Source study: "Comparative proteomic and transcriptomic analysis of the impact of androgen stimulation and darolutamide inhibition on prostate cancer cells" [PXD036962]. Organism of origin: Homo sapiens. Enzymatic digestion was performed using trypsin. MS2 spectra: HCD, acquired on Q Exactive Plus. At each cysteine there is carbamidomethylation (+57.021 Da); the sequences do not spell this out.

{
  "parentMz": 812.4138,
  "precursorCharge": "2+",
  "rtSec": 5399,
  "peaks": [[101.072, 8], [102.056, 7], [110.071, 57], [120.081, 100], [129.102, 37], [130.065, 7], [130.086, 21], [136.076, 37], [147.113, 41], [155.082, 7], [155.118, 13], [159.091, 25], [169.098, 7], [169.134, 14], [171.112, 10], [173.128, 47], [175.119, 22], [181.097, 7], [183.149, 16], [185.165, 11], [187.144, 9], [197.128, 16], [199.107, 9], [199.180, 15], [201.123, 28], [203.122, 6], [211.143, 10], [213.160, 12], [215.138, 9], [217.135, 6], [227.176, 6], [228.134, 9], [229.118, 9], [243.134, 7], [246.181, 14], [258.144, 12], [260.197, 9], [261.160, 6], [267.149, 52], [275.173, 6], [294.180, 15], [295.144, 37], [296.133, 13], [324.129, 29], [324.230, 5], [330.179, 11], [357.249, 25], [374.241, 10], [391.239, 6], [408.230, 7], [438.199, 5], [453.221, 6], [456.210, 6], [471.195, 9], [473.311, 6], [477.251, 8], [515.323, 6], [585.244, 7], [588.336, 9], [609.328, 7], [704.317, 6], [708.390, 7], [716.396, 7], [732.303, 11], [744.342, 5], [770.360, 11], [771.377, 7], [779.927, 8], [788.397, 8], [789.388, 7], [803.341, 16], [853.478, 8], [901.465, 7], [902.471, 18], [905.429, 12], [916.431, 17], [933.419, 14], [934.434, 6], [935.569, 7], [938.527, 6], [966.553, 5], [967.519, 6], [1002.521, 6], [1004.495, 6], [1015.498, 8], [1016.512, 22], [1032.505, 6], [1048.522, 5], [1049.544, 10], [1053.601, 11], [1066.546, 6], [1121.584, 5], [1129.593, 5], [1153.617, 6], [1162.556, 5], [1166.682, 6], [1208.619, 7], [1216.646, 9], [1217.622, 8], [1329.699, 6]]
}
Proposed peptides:
1. [Formyl]-GTHFNFAIVFTDVK, 0.40
2. GT[Formyl]HFNFAIVFTDVK, 0.20
Measured neutral mass: 1622.813 Da
Annotation under the best match:
- 147.113: y1
- 246.181: y2
- 609.328: y5
- 708.390: y6
- 1153.617: y10
- 324.129: b3
- 471.195: b4
- 585.244: b5
- 732.303: b6
- 803.341: b7
- 916.431: b8
- 1015.498: b9
- 1162.556: b10
- 129.102: y1-H2O
- 130.086: y1-NH3
- 296.133: a3
- 704.317: a6
- 110.071: imm. H
- 120.081: imm. F